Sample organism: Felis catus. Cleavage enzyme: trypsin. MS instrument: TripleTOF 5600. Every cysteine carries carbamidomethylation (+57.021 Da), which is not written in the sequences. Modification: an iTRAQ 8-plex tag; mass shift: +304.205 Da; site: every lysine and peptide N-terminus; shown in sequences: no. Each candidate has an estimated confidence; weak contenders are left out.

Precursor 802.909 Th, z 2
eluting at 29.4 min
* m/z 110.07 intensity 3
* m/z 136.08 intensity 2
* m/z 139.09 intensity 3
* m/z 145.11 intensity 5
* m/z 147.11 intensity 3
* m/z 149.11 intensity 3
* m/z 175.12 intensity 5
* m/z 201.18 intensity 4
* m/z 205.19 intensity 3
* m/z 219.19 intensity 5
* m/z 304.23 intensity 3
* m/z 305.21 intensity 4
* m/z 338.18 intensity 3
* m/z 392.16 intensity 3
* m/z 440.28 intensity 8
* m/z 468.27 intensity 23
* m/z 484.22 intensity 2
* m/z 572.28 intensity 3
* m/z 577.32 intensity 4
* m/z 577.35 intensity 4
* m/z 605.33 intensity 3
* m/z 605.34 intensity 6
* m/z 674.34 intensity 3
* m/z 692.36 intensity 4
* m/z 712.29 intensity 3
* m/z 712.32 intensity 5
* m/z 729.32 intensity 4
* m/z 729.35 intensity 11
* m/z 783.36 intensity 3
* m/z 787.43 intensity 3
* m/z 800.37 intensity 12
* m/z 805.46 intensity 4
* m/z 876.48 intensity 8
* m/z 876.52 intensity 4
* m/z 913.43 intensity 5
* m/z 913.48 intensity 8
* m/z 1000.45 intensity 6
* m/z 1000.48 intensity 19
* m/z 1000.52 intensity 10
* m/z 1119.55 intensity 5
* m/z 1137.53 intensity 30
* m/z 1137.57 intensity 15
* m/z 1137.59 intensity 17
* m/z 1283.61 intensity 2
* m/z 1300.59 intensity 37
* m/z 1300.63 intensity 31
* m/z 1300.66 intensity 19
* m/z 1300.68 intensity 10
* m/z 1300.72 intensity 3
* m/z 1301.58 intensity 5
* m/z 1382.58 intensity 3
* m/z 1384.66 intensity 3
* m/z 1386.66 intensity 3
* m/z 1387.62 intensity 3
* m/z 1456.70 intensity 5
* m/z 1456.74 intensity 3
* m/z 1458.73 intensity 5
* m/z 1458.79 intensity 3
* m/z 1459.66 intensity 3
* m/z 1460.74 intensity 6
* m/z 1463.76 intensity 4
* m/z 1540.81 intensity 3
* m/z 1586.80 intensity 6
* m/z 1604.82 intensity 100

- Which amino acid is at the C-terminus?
  Residue: arginine (R).

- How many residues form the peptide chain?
  10 amino acid residues.

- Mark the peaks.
  175.12 = y1 +R | 338.18 = y2 +Y | 729.35 = y5 +PMY | 800.37 = y6 +A | 913.48 = y7 +L | 1000.48 = y8 +S | 1137.57 = y9 +H | 468.27 = b1 +Y | 605.34 = b2 +H | 692.36 = b3 +S | 805.46 = b4 +L | 876.48 = b5 +A | 484.22 = y3-NH3 | 712.32 = y5-NH3 | 783.36 = y6-NH3 | 1119.55 = y9-H2O | 787.43 = b4-H2O | 440.28 = a1 | 577.35 = a2 | 1604.82 = parent | 392.16 = int(PMY) | 110.07 = imm(H) | 136.08 = imm(Y) | 305.21 = intact tag

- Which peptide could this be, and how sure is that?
  YHSLAPMYYR
P(correct): 99%